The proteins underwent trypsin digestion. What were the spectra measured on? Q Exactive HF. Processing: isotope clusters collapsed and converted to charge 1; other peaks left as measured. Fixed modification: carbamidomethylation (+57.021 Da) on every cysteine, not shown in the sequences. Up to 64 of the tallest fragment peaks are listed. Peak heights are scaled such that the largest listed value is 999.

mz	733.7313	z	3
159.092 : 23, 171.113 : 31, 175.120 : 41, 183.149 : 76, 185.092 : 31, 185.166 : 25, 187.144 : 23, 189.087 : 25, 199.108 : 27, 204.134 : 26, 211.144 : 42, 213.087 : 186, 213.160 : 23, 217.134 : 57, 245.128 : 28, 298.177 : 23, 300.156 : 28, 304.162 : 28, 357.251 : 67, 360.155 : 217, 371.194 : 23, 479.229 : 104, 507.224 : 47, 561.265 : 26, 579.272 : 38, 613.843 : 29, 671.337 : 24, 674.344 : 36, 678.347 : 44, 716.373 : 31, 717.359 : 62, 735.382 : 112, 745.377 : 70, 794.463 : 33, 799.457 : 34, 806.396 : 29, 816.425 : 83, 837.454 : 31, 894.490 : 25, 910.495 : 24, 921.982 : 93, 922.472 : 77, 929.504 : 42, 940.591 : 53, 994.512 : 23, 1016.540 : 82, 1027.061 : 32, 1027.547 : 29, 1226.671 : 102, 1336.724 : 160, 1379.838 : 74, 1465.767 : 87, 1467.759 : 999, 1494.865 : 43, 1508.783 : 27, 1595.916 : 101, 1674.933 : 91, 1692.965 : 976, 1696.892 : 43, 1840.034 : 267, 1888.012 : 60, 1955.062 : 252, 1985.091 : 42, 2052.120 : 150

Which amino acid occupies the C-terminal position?
Lysine, K.

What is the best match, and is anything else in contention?
1) FPDFPTDQTIIRPLSNPIK | 99%

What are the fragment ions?
y3 at 357.25, y12 at 1379.84, y13 at 1494.87, y14 at 1595.92, y15 at 1692.97, y16 at 1840.03, y17 at 1955.06, y18 at 2052.12, b2 at 245.13, b3 at 360.16, b4 at 507.22, b12^2 at 716.37, b16^2 at 921.98, a2 at 217.13, a4 at 479.23, int PT-CO at 171.11, int PL-CO at 183.15, int PD-CO at 185.09, int PT at 199.11, int PL at 211.14, int PD at 213.09, int PLS at 298.18

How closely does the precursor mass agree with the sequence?
The error is -0.7 ppm relative to the theoretical m/z of 733.7318.

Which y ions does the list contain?
y3, y12, y13, y14, y15, y16, y17 and y18.

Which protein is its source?
dihydroxy-acid dehydratase (SMACR_02748, A0A8S9A2C2), residues 393 to 411.